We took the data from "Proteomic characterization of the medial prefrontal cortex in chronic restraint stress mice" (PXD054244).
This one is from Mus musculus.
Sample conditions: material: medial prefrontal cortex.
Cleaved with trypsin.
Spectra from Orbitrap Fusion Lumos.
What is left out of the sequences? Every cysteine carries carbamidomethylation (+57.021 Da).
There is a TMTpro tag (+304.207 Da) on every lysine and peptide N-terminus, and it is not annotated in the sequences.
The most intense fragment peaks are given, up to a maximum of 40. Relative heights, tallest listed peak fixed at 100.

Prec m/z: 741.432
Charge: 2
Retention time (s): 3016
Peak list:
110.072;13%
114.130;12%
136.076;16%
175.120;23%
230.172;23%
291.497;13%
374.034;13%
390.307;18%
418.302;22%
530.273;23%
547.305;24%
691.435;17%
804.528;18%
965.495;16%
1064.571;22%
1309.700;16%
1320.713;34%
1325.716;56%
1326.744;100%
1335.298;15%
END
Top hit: LVSSLMPFQR
Match confidence: secure
Formula: C61[13C]7H113N15[15N]2O17S
Monoisotopic mass: 1480.8397 Da
Share of listed intensity explained: 37%
Cleavages seen: 6 of 9
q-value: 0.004
Protein match: SWI/SNF-related matrix-associated actin-dependent regulator of chromatin subfamily A-like protein 1 (Smarcal1, Q8BJL0)
Protein positions: 391-400
Fragment matches:
  547.305 y4
  530.273 y4-NH3
  175.120 y1
  418.302 b1
  1064.571 y9
  390.307 a1
  804.528 b5
  691.435 b4
  965.495 y8